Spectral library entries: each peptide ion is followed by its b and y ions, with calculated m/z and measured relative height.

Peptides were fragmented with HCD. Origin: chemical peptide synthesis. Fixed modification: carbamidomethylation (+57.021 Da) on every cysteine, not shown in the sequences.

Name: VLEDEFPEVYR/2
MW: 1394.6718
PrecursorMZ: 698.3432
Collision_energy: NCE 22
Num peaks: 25
175.1190 5 y1
213.1598 65 b2
332.1767 2 y5^2+
338.1823 13 y2
342.2024 17 b3
405.7109 1 y6^2+
437.2507 4 y3
457.2293 12 b4
470.2322 1 y7^2+
527.7457 1 y8^2+
566.2933 4 y4
586.2719 16 b5
592.2669 15 y9^2+
648.8090 15 y10^2+
663.3461 100 y5
733.3403 20 b6
810.4145 39 y6
830.3931 1 b7
939.4570 13 y7
959.4357 1 b8
1054.4840 30 y8
1058.5040 2 b9
1183.5266 52 y9
1221.5674 1 b10
1296.6107 3 y10

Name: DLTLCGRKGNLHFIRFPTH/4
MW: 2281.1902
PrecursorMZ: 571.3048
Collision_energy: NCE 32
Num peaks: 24
156.0768 60 y1
229.1183 18 b2
257.1244 1 y2
330.1660 5 b3
354.1772 1 y3
459.2532 1 y7^2+
501.2635 1 b9^2+
527.7827 5 y8^2+
558.2849 1 b10^2+
560.6462 7 y14^3+
613.9897 24 y15^3+
641.3462 2 y10^2+
651.6844 30 y16^3+
657.3467 3 y5
669.8569 2 y11^2+
683.3564 3 b12^2+
685.3670 100 y17^3+
709.7142 3 b18^3+
723.0617 2 y18^3+
770.4308 9 y6
840.4657 2 y14^2+
917.4992 9 y7
920.4810 5 y15^2+
1054.5581 1 y8

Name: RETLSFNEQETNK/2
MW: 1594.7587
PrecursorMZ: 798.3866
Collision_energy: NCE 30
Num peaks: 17
147.1128 46 y1
261.1557 71 y2
362.2034 77 y3
489.2380 13 b8^2+
491.2460 26 y4
500.2827 33 b4
587.3148 34 b5
617.7886 11 b10^2+
734.3832 54 b6
848.4261 50 b7
977.4687 77 b8
1009.4585 10 y8
1096.4906 10 y9
1105.5272 69 b9
1234.5698 100 b10
1335.6176 49 b11
1449.6605 39 b12